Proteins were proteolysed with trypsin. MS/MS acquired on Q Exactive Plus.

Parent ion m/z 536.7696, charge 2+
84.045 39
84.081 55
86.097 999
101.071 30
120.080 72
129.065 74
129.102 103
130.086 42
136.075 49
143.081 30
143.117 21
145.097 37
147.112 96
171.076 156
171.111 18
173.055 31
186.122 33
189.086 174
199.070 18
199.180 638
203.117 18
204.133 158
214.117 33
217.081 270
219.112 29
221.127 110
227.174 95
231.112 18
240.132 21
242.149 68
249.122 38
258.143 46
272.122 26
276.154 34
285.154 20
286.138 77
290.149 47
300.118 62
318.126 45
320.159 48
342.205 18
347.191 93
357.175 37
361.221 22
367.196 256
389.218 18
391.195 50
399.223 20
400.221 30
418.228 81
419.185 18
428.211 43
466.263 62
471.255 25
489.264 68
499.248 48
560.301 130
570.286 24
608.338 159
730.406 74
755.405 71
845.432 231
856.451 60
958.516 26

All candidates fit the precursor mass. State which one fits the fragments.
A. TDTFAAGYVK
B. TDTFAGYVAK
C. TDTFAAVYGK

C, sequence TDTFAAVYGK. b and y ions that find a matching peak: 7 for A, 6 for B and 9 for C.

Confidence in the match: firm, 99%
Fragment ions: [(147.112, "y1"), (204.133, "y2"), (367.196, "y3"), (466.263, "y4"), (608.338, "y6"), (755.405, "y7"), (856.451, "y8"), (217.081, "b2"), (318.126, "b3"), (129.102, "y1-18"), (130.086, "y1-17"), (186.122, "y2-18"), (199.070, "b2-18"), (300.118, "b3-18"), (189.086, "a2"), (242.149, "int(AAV)"), (290.149, "int(FAA)"), (320.159, "int(TFA)"), (389.218, "int(FAAV)"), (391.195, "int(TFAA)"), (84.081, "Imm-K-17"), (120.080, "Imm-F"), (136.075, "Imm-Y")]
Probably co-isolated: LIDGIAAAAEK, 2+, precursor 536.31. Ions: b2 227.174, y2 276.154, y3 347.191, b4 399.223, y4 418.228, y5 489.264, y6 560.301, y8 730.406, y9 845.432, y10 958.516